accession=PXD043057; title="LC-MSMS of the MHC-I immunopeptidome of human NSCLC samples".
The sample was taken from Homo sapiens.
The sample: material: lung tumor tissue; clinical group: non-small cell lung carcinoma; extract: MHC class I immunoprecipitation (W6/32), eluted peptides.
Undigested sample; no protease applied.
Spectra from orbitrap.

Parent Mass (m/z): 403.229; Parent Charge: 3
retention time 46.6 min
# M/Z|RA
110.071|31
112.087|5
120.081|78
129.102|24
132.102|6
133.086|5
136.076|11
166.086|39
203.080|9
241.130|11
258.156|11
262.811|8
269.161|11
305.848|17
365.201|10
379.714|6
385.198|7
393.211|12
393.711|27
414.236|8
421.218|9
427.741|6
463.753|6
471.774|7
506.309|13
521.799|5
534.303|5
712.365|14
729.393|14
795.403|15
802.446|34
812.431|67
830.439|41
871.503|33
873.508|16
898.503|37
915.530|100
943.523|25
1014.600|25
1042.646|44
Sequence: RRRMETIVF 99%
Formula: C52H90N18O13S | Calculated monoisotopic mass: 1206.6655 Da | Share of listed intensity explained: 51% | Source protein: Protein-L-isoaspartate O-methyltransferase domain-containing protein 2 (PCMTD2, Q9NV79) | Residues: 284-292 | Organism: Homo sapiens | Order not fixed by the main ion series: R1-E5
Fragment matches:
112.087	R-NH3 immonium
120.081	F immonium
166.086	y(1)
365.201	b(5) 2+
463.753	b(7)-NH3 2+
521.799	b(8) 2+
712.365	b(5)-NH3
729.393	b(5)
802.446	a(6)
812.431	b(6)-H2O
830.439	b(6)
915.530	a(7)
943.523	b(7)